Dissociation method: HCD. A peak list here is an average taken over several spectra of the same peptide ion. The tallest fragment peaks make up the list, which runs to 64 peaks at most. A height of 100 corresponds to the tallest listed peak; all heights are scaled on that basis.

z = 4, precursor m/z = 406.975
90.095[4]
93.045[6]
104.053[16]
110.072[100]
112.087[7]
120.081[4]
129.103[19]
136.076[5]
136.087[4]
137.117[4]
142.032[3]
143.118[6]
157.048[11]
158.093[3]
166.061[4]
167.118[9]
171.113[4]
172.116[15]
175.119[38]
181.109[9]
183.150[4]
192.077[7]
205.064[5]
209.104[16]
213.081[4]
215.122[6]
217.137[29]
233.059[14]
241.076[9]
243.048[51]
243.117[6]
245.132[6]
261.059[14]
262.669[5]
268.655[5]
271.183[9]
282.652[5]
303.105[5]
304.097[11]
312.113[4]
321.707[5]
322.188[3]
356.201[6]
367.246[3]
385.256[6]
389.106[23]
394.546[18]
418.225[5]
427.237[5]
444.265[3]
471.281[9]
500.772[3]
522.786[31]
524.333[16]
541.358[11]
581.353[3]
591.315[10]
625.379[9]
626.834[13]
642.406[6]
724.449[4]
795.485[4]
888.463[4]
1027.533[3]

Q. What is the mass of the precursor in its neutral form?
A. 1623.871 Da, calculated as (m/z − 1.00728) × 4.

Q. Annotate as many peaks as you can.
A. 175.119 -> y_1 +R, 541.358 -> y_4 +PIR, 271.183 -> y_4 2+, 642.406 -> y_5 +T, 321.707 -> y_5 2+, 471.281 -> y_8 2+ +EAV, 522.786 -> y_9 2+ +C, 626.834 -> y_11 2+ +AH, 418.225 -> y_11 3+, 444.265 -> b_4, 158.093 -> y_1-NH3, 524.333 -> y_4-NH3, 262.669 -> y_4-NH3 2+, 625.379 -> y_5-NH3, 724.449 -> y_6-NH3, 795.485 -> y_7-NH3, 1027.533 -> y_9-NH3, 243.117 -> b_2-NH3, 356.201 -> b_3-NH3, 427.237 -> b_4-NH3, 282.652 -> b_5-NH3 2+, 143.118 -> internal-AV-CO, 171.113 -> internal-AV, 181.109 -> internal-AH-CO, 205.064 -> internal-CE-CO, 209.104 -> internal-AH, 213.081 -> internal-HC-CO, 217.137 -> internal-ML-CO, 233.059 -> internal-CE, 241.076 -> internal-HC, 245.132 -> internal-ML, 304.097 -> internal-CEA, 312.113 -> internal-AHC, 322.188 -> internal-LAH, 367.246 -> internal-PIR, 104.053 -> imm. M, 110.072 -> imm. H, 112.087 -> imm. R-NH3

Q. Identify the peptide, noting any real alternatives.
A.
* KMLAHCEAVTPIRR (confidence 0.99)